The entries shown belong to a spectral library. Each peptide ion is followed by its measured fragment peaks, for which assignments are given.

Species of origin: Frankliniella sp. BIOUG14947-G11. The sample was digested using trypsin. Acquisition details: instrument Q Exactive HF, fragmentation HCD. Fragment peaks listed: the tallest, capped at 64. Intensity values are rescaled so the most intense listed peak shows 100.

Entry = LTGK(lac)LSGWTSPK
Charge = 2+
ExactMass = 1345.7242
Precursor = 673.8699
# mz	Rel. Int.	Annotation
110.072	18.3
120.081	8.7
129.103	17.2	y1-H2O
130.086	8.4	y1-NH3
136.076	35.9
140.144	6.9
142.123	11.7
147.113	21.4	y1
152.108	6.9
156.102	100.0
169.134	7.7
172.097	6.2
173.129	26.2
175.120	5.3
183.426	5.3
187.144	43.8	a2
197.129	9.8	b2-H2O
212.422	6.0
215.139	33.8	b2
223.155	5.4
226.155	5.6	y2-H2O
230.114	18.6
244.166	32.5	y2
254.150	7.6	b3-H2O
258.145	31.4	GK(lac) internal
260.197	11.5
289.187	10.5
301.003	14.4
304.130	17.1
331.198	22.7	y3
359.192	21.1	TGK(lac) internal
369.177	5.4
371.228	5.6	GK(lac)L internal
432.245	14.2	y4
444.284	7.0	a4
472.275	33.3	b4
492.595	6.0
538.292	7.7	y9++
567.294	12.2
585.362	8.1	b5
607.796	5.6
608.325	5.6	y11-H2O++
617.329	12.4	y11++
618.323	7.5	y5
664.864	11.1	prec-H2O++
761.437	9.7
762.376	99.4	y7
762.444	13.9
768.498	16.3
798.391	5.3
798.470	8.5
862.472	26.0
869.549	7.3
874.525	7.7
875.459	100.0	y8
885.929	7.8
990.481	9.3
1018.479	5.2
1075.575	14.9	y9
1119.524	5.6
1132.598	83.3	y10
1199.609	5.4
1216.599	5.1
1233.639	13.1	y11
END
Assignment confidence: 90%

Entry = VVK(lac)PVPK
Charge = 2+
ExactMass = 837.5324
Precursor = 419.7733
# mz	Rel. Int.	Annotation
116.541	1.2
120.081	3.3
120.632	1.2
127.148	3.6
129.102	3.8	y1-H2O
130.087	1.6	y1-NH3
136.076	2.4
140.143	6.7
147.113	2.0	y1
148.981	1.2
149.018	1.3
149.023	100.0
154.069	1.1
156.102	8.8
158.964	3.1
164.920	1.6
167.034	7.6
171.149	12.4	a2
197.129	1.4
199.144	4.3	b2
214.209	1.8
235.817	1.3
244.165	10.4	y2
249.898	3.9
300.192	2.1
301.006	3.1
370.239	3.5	y6++
397.244	6.0	VK(lac)P internal
399.260	2.7	b3
440.287	6.7	y4
619.878	1.3
640.403	11.7	y5
739.471	3.3	y6
END
Assignment confidence: 90%

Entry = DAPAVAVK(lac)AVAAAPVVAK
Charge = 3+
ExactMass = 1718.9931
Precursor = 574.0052
# mz	Rel. Int.	Annotation
114.084	5.6
115.087	8.2	AA-CO internal
120.081	22.2
129.102	9.0	y1-H2O
140.143	11.0
143.081	11.7	AA internal
143.118	15.6	AV-CO internal
147.112	6.8	y1
156.102	67.8
159.076	36.9	a2
169.097	23.8	AP internal
169.133	6.0	PV-CO internal
171.112	15.8	AV internal
173.129	8.8
187.071	15.6	b2
197.128	9.6	PV internal
214.532	5.7
218.150	6.8	y2
227.193	5.6
233.164	7.8
268.165	18.2	PAV internal
272.160	10.9	K(lac)A internal
284.123	7.1	b3
289.821	6.0
296.196	9.3	PVV internal
301.008	28.1
302.589	5.6
317.218	8.3	y3
318.381	5.7
319.697	58.0	y7-NH3++
339.202	28.7	APAV internal
355.159	11.2	b4
355.215	31.4	y8-NH3++
367.234	8.6	APVV internal
371.228	19.0	AVK(lac) internal
390.752	8.5
404.748	9.0	y9-NH3++
410.242	8.5
410.273	10.2
412.114	6.3
438.270	25.6	PAVAV internal
440.270	7.7	y10-NH3++
442.264	12.0	AVK(lac)A internal
454.230	7.9	b5
455.297	21.4
460.247	27.4
487.252	6.1
509.307	14.5
513.339	53.2	y5
525.266	16.0	b6
584.376	37.0	y6
638.384	21.5	y7-NH3
655.412	77.0	y7
666.331	6.9
709.421	41.4	y8-NH3
726.449	100.0	y8
808.489	8.5	y9-NH3
824.447	5.9	b8
825.522	30.5	y9
895.483	11.1	b9
896.552	24.8	y10
950.495	6.6
1096.675	6.7	y11
1325.010	6.0
END
Assignment confidence: 90%